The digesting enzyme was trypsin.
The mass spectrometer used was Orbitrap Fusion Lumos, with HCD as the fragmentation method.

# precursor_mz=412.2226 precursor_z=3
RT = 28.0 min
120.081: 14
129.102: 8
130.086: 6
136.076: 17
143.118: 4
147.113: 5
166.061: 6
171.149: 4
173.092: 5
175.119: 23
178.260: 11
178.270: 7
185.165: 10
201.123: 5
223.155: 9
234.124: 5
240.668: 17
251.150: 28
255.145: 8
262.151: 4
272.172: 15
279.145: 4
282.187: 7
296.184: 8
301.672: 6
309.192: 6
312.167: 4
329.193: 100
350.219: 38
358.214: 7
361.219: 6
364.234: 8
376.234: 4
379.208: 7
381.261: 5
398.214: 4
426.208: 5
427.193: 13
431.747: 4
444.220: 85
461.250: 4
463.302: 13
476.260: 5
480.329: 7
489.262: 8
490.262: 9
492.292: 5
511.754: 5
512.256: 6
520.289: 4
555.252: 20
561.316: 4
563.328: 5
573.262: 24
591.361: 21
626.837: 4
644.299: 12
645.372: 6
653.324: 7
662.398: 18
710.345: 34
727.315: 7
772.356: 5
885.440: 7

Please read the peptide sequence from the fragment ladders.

Precursor at m/z 412.2226 and 3+, hence neutral mass 1233.646 Da.

Start at 19.018 (water plus a proton) and follow the y series from the C-terminus:
y1 175.119: +156.101 = R
y2 272.172: +97.053 = P
y3 329.193: +57.021 = G
y4 444.220: +115.027 = maybe D
y5 573.262: +129.042 = E
y6 644.299: +71.037 = A
y7 772.356: +128.057 = Q
y8 885.440: +113.084 = L/I
The gap from the last y ion to the whole peptide (MH+) is 349.21, which corresponds to a gap, left open

Here is the b series, read from the N-terminus and starting from a proton (1.007):
b(n) 350.219: +349.212 = a gap, left open
b(n) 463.302: +113.083 = L/I
b(n) 591.361: +128.059 = Q
b(n) 662.398: +71.037 = A

So far the sequence reads [349.212]LQAE[115.027]GPR, with masses in place of the unread parts. Any L could be I.

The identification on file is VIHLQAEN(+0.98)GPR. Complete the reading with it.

Gap 349.212 -> VIH (349.211)
Gap 115.027 -> N(+0.98) (115.027)
Peptide mass: 1233.647 Da (calculated).

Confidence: 99%
Ion assignments: [(175.12, "y1"), (272.17, "y2"), (329.19, "y3"), (444.22, "y4"), (573.26, "y5"), (644.30, "y6"), (772.36, "y7"), (885.44, "y8"), (511.75, "y9²⁺"), (350.22, "b3"), (463.30, "b4"), (591.36, "b5"), (296.18, "b5²⁺"), (662.40, "b6"), (255.15, "y2-NH3"), (312.17, "y3-NH3"), (426.21, "y4-H2O"), (427.19, "y4-NH3"), (555.25, "y5-H2O"), (645.37, "b6-NH3"), (185.17, "a2"), (223.16, "internal-IH-CO"), (251.15, "internal-IH"), (364.23, "internal-IHL"), (379.21, "internal-HLQ"), (492.29, "internal-IHLQ"), (512.26, "y9²⁺ iso1")]